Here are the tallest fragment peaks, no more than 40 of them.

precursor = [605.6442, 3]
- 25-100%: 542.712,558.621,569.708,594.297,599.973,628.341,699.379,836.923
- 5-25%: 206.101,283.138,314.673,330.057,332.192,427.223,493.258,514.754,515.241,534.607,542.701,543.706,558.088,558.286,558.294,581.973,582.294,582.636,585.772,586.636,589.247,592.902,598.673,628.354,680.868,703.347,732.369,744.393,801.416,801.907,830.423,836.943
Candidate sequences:
- AAANQGKKSEMAPAQGQK - very likely, 90%
Modifications: none | Monoisotopic mass: 1813.9105 Da | Bonds covered: 7 of 17 | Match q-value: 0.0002 | Protein's organism: Mus musculus
Explained peaks: {"628.341": "y_6", "699.379": "y_7", "599.973": "precursor-NH3(3+)", "836.923": "y_16(2+)", "594.297": "b_12(2+)", "493.258": "b_10(2+)", "830.423": "y_8", "314.673": "y_6(2+)", "534.607": "y_15(3+)", "558.286": "y_16(3+)", "515.241": "y_10-NH3(2+)", "332.192": "y_3", "585.772": "b_12-NH3(2+)", "744.393": "y_14(2+)", "801.416": "y_15(2+)", "514.754": "y_10-H2O(2+)"}

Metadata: Sampled organism(s): Mus musculus. Experimental condition: material: pancreas; extract: endogenous peptide extract. Digestion: none; peptides measured without protease treatment. Acquired on timsTOF HT.